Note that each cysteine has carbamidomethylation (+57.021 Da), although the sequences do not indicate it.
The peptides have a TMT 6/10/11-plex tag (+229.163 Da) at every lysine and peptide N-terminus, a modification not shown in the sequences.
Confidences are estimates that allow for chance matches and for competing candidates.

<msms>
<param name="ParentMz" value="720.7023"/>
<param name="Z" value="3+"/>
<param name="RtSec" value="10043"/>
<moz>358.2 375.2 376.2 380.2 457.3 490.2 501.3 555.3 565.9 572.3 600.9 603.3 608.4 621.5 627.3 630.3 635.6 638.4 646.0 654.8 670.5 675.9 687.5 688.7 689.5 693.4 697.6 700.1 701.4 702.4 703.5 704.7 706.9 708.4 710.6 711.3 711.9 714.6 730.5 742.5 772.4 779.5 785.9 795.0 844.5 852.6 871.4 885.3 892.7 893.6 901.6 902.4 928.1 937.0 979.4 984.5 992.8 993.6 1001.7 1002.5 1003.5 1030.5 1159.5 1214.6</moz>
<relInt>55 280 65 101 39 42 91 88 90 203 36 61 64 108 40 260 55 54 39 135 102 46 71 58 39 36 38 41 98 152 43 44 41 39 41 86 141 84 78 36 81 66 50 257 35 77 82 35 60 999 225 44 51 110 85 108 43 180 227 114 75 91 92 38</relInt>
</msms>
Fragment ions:
893.6	b13²⁺
375.2	y3
630.3	y10²⁺
795.0	y13²⁺
572.3	b3
993.6	b15²⁺
937.0	b14²⁺
984.5	y8-NH3 or b15-H2O²⁺
621.5	y10-H2O²⁺
380.2	y6²⁺
701.4	b4 or b10²⁺
1159.5	b8
1030.5	b7
501.3	y8²⁺
565.9	y9²⁺
555.3	b3-NH3
871.4	y7-NH3
772.4	b5
730.5	y12²⁺
852.6	y14²⁺
779.5	b11²⁺
376.2	y3 M+1
603.3	y5
490.2	y4
457.3	b2
742.5	y6-NH3
Candidate: QVDEAEEEIERLDSLR (very strong, 99%)
Mods: only the fixed ones
Chemical formula: C87[13C]4H151N24[15N]O35
Explained intensity: 59%
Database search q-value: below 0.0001
Stretches of unproven order: Q1-V2, I9-E10

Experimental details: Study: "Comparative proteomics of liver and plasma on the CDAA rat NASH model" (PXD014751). Sample source (organism): Rattus norvegicus. Recorded for this sample: strain: Han Wistar (RjHan:WI); time: 12 weeks on diet; diet: CDAA and CSAA animals mixed in one TMT plex. Proteins were subjected to digestion with trypsin. Fragment spectra were generated by CID and measured on Orbitrap Fusion Lumos. The fragment scans are low resolution (about ±0.5 m/z).